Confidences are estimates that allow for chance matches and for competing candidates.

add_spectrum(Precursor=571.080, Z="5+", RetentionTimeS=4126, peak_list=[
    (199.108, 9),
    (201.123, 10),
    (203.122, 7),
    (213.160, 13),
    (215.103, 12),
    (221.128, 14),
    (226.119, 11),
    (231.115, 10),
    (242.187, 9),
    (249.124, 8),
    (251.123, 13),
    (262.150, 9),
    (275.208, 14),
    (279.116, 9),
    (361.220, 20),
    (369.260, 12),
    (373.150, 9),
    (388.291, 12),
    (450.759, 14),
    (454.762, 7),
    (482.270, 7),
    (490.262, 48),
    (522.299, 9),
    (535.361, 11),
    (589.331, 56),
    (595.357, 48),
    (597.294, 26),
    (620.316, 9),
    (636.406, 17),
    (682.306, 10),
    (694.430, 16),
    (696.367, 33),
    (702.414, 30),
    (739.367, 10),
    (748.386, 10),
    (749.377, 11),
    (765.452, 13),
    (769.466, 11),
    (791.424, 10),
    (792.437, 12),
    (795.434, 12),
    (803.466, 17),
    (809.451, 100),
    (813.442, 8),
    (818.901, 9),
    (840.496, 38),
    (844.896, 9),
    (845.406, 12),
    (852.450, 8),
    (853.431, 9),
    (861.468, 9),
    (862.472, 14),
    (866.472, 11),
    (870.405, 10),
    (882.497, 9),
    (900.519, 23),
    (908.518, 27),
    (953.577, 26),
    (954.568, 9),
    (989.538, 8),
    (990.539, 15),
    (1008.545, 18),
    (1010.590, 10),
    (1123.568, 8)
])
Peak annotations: b7+ (809.451) | b5+ (595.357) | b8+ (908.518) | y8+ (1008.545) | y5+ (636.406) | b6+ (694.430) | y2+ (275.208) | b2+ (213.160) | y6+ (765.452) | y3+ (388.291) | b3+ (369.260) | y4+ (535.361) | y13++ (818.901) | y9+ (1123.568) | internal-VRPE (482.270) | b8++ (454.762)
Sequence: LVRPEVDVM(+15.99)C(+57.02)TAFH(+57.02)DNEETFLKK (65%); else LVRPEVDVM(+15.99)C(+57.02)TAFHD(+57.02)NEETFLKK (5%)

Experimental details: Sample origin: Homo sapiens. Human fingertip amputations were treated with a silicone finger cap with a reservoir from which wound fluid was collected at regular intervals during regeneration. Wound fluid proteomes were profiled by gel-based LC-MS/MS to characterize four clinically defined regeneration phases (coagulation, hypergranulation, proliferation, epithelialization). Each wound fluid sample was separated on a gel and cut into several regions that were measured separately. Sample details: material: wound fluid; clinical group: fingertip amputation wound; treatment: silicone finger cap. Enzyme used for proteolysis: trypsin. Instrument = Q Exactive HF.